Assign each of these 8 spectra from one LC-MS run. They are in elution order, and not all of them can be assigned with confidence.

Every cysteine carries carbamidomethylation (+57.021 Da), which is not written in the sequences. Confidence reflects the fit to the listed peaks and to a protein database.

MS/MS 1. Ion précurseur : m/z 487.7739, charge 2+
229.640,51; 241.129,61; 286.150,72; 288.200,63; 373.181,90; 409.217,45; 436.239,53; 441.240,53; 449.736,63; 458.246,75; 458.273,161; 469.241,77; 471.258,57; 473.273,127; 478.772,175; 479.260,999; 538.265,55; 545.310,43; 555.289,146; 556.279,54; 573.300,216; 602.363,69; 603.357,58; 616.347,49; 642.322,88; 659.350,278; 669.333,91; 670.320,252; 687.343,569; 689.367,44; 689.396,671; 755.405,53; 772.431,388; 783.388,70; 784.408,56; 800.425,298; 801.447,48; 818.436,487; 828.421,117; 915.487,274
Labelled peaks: -
Candidates, best first: no confident match

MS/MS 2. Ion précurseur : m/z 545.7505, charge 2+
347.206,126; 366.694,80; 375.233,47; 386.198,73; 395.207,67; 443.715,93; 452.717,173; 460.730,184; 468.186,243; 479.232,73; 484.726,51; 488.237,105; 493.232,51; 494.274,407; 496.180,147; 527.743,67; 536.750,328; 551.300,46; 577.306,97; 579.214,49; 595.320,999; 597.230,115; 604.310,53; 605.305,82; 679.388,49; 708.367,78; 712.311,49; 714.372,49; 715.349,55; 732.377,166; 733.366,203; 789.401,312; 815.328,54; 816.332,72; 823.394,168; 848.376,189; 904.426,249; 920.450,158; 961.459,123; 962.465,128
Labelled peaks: -
Candidates, best first: unidentified

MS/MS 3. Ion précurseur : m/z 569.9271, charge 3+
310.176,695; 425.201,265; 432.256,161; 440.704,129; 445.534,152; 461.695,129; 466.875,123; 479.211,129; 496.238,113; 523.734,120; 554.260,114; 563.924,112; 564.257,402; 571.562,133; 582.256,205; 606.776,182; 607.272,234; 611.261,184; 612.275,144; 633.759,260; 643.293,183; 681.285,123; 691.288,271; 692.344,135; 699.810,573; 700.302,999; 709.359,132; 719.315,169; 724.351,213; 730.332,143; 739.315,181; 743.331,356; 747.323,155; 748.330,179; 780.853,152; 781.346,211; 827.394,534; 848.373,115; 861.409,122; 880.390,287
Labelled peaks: 310.176 y2, 425.201 y3, 496.238 y4, 611.261 y5, 724.351 y6, 861.409 y7, 582.256 b5, 719.315 b6, 606.776 b10^2+, 699.810 b12^2+, 781.346 b13^2+, 479.211 y4-NH3, 612.275 y10-NH3^2+, 691.288 b12-NH3^2+, 554.260 a5, 563.924 parent-H2O^3+, 564.257 parent-NH3^3+, 607.272 b10^2+ M+1
Candidates, best first:
  QLD(-18.01)ENHQHLDADYK [tentative]
  QLDE(-18.01)NHQHLDADYK [tentative]
Positional isomers that this scan does not fully resolve.

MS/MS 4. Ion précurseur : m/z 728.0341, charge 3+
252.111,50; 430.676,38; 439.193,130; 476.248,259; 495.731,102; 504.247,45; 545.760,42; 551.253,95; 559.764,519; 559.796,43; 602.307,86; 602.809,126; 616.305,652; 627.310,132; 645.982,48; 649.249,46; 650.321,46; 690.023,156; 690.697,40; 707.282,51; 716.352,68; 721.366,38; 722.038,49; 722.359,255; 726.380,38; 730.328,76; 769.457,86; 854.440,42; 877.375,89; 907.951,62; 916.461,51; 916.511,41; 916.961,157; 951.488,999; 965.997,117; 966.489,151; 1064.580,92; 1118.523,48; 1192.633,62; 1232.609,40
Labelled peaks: -
Candidates, best first: no peptide assigned

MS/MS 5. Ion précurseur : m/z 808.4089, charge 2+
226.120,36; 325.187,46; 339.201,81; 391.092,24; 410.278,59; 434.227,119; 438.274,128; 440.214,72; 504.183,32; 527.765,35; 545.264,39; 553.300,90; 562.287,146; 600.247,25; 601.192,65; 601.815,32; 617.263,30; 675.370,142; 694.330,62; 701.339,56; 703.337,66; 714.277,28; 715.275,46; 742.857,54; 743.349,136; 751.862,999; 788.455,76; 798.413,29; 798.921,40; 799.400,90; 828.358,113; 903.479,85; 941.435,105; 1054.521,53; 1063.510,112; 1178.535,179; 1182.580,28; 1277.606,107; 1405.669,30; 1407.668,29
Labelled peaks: 694.330 y11^2+, 325.187 b3, 438.274 b4, 553.300 b5, 1277.606 b11, 410.278 a4
Candidates, best first:
  LNPIDEDHQSKYR selected as M+1 [tentative]
  AGPLVAELDM(+15.99)NKEGR [speculative]
The evidence is split between these peptides.

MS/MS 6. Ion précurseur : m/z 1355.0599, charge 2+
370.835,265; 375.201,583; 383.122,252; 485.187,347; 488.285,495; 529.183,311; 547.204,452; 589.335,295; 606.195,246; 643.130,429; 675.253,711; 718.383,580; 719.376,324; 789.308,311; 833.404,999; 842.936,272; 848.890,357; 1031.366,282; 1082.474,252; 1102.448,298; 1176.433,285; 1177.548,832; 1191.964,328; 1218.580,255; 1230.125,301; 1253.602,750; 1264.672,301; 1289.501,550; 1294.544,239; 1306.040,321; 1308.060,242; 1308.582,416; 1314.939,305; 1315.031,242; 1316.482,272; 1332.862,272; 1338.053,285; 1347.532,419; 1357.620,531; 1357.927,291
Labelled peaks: -
Candidates, best first: no reliable match

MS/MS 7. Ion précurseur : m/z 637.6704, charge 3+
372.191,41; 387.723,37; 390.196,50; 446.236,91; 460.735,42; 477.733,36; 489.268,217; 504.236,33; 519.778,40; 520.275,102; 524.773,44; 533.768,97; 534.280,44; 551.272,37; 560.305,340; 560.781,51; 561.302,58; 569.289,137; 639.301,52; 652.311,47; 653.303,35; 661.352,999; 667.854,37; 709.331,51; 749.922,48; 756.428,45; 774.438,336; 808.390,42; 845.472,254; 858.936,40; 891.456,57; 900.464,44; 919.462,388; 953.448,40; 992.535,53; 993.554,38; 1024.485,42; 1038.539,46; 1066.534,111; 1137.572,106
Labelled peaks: -
Candidates, best first: unknown

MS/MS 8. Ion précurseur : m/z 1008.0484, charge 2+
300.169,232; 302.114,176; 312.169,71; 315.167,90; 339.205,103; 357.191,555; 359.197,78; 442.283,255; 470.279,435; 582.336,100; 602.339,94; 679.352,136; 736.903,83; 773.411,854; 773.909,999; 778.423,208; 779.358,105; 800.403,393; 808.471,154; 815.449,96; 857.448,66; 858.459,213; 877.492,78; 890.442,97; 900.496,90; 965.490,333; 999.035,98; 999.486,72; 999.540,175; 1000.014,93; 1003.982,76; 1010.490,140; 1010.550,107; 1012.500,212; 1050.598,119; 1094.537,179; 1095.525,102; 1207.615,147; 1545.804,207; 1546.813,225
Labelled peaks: 602.339 y5, 965.490 y8, 1094.537 y9, 1207.615 y10, 1545.804 y13, 773.411 y13^2+, 858.459 y15^2+, 300.169 b2, 357.191 b3, 470.279 b4, 808.471 b7, 1050.598 b9, 442.283 a4, 999.035 parent-H2O^2+, 999.540 parent-NH3^2+, 339.205 IPQ internal, 773.909 y13^2+ M+1, 1546.813 y13 M+1
Candidates, best first:
  WLGIPQLIQ(+0.98)PHEMINPK [good]
Elemental formula: C94H147N23O24S
Intensity explained: 67%
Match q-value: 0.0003

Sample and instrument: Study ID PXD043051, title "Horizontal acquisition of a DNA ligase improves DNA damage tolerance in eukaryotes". The analysed material came from Adineta vaga. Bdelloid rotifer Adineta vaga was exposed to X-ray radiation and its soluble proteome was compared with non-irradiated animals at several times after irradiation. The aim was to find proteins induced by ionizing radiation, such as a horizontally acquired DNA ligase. Experimental condition: material: whole animal soluble protein extract. Protein digestion was performed with trypsin. Run on timsTOF Pro.